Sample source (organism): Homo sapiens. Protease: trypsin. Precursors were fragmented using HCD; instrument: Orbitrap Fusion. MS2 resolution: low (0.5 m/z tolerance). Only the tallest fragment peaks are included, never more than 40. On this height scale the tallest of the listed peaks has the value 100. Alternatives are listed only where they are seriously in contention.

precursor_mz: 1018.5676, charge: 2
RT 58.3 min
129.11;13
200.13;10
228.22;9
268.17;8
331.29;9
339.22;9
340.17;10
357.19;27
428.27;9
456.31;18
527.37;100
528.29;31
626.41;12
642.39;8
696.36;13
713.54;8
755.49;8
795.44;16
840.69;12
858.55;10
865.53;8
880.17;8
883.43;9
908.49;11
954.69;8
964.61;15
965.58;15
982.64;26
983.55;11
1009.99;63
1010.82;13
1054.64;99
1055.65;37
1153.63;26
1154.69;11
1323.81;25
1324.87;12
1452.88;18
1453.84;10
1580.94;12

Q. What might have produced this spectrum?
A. QVEVKEGLVPVSEDPVAIK, probability 0.99

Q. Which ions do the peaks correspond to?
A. 331.29 is y3, 527.37 is y5, 642.39 is y6, 858.55 is y8, 1054.64 is y10, 1153.63 is y11, 1323.81 is y13, 1452.88 is y14, 1580.94 is y15, 840.69 is y16++, 954.69 is y18++, 228.22 is b2, 357.19 is b3, 456.31 is b4, 713.54 is b6, 883.43 is b8, 982.64 is b9, 755.49 is b14++, 129.11 is y1-H2O, 339.22 is b3-H2O, 340.17 is b3-NH3, 696.36 is b6-NH3, 865.53 is b8-H2O, 964.61 is b9-H2O, 880.17 is b17-H2O++, 200.13 is a2, 428.27 is a4, 1009.99 is precursor-H2O++, 528.29 is y5 isotope, 983.55 is b9 isotope, 1055.65 is y10 isotope, 1154.69 is y11 isotope, 1324.87 is y13 isotope, 1453.84 is y14 isotope

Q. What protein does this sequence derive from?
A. Ubiquitin carboxyl-terminal hydrolase 10 (USP10, Q14694), residues 377 to 395.